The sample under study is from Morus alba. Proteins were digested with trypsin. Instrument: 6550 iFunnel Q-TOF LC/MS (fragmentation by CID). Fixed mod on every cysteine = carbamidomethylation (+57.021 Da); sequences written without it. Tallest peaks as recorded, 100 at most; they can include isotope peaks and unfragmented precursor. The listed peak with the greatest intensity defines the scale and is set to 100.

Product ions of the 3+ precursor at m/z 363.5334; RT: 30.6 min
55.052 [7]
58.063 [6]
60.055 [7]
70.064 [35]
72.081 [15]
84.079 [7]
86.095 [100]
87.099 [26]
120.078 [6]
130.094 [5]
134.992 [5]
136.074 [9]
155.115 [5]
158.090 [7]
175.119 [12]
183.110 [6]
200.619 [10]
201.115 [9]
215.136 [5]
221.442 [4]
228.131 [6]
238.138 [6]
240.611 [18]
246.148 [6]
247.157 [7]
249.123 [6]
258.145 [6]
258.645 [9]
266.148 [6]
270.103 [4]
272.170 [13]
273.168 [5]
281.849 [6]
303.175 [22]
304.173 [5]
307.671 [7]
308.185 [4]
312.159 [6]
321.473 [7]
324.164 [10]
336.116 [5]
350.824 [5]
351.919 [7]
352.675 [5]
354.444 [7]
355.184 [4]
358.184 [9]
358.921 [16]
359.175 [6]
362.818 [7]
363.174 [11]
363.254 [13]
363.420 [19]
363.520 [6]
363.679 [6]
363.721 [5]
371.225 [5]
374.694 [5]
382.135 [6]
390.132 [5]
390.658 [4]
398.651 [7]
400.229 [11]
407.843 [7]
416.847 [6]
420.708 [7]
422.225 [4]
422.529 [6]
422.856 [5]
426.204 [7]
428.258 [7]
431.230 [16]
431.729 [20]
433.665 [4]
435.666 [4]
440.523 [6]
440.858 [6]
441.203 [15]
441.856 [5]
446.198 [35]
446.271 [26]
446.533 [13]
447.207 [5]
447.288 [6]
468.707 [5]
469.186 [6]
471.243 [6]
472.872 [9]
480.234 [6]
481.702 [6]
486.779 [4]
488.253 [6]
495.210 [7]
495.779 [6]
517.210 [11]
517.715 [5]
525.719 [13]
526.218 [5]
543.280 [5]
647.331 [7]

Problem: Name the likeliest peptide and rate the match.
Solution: LNLTYTHAR (secure)

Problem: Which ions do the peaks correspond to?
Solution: [(86.095, "imm L/I"), (136.074, "imm Y"), (158.090, "y1-NH3"), (175.119, "y1"), (228.131, "b2"), (324.164, "y5(2+)"), (374.694, "y6(2+)"), (422.225, "b7(2+)"), (431.230, "y7(2+)"), (488.253, "y8(2+)"), (647.331, "y5")]

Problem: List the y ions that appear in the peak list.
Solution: y1, y5, y6, y7 and y8.

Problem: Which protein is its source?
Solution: Outer envelope pore protein 24 (L484_021076, W9R1C0, Morus notabilis), residues 90 to 98.

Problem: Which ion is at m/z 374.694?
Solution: The identity of the m/z 374.694 peak is y6(2+): the last 6 residues (TYTHAR), charge 2+.